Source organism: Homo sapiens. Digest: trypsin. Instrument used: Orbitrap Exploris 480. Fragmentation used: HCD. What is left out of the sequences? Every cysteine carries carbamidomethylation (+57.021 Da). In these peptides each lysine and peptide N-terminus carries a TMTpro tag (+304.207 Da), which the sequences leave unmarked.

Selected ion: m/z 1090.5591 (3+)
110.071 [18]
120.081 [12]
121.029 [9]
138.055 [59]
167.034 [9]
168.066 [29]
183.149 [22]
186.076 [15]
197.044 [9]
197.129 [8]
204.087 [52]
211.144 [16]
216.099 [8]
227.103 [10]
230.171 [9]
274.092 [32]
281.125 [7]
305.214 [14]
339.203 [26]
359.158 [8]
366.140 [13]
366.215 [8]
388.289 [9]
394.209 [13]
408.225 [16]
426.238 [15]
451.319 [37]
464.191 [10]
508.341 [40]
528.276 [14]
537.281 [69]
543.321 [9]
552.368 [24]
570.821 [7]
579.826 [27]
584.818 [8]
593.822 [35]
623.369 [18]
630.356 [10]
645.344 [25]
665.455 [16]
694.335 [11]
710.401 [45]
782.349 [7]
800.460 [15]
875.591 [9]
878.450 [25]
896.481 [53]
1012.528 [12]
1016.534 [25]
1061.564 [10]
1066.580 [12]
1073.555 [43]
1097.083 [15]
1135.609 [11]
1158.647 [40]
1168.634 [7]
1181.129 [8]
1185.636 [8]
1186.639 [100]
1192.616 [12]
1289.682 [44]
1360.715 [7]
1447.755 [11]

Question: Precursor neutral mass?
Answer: M = (m/z − 1.00728) × 3 = 3268.655 Da.

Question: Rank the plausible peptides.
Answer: THSGLTDGIPLQSISAPGS[+79.9663]GIWSDGK - high

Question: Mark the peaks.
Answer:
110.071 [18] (Imm-H)
120.081 [12] (?)
121.029 [9] (?)
138.055 [59] (?)
167.034 [9] (?)
168.066 [29] (?)
183.149 [22] (internal IP-CO)
186.076 [15] (?)
197.044 [9] (?)
197.129 [8] (?)
204.087 [52] (?)
211.144 [16] (internal IP)
216.099 [8] (internal QS)
227.103 [10] (?)
230.171 [9] (?)
274.092 [32] (?)
281.125 [7] (?)
305.214 [14] (tag ion)
339.203 [26] (internal PLQ)
359.158 [8] (?)
366.140 [13] (?)
366.215 [8] (?)
388.289 [9] (?)
394.209 [13] (?)
408.225 [16] (?)
426.238 [15] (internal PLQS)
451.319 [37] (y1)
464.191 [10] (?)
508.341 [40] (y2)
528.276 [14] (b8-H2O 2+)
537.281 [69] (b8 2+)
543.321 [9] (b2)
552.368 [24] (?)
570.821 [7] (?)
579.826 [27] (?)
584.818 [8] (b9-H2O 2+)
593.822 [35] (b9 2+)
623.369 [18] (y3)
630.356 [10] (b3)
645.344 [25] (y10-H3PO4 2+)
665.455 [16] (?)
694.335 [11] (y10 2+)
710.401 [45] (y4)
782.349 [7] (?)
800.460 [15] (b5)
875.591 [9] (?)
878.450 [25] (?)
896.481 [53] (y5)
1012.528 [12] (?)
1016.534 [25] (b7)
1061.564 [10] (?)
1066.580 [12] (y7)
1073.555 [43] (b8)
1097.083 [15] (?)
1135.609 [11] (y8-H3PO4)
1158.647 [40] (a9)
1168.634 [7] (b9-H2O)
1181.129 [8] (?)
1185.636 [8] (?)
1186.639 [100] (b9)
1192.616 [12] (?)
1289.682 [44] (y10-H3PO4)
1360.715 [7] (y11-H3PO4)
1447.755 [11] (y12-H3PO4)

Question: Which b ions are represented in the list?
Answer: b2, b3, b5, b7, b8 and b9.

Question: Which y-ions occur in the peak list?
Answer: y1, y2, y3, y4, y5, y7 and y10.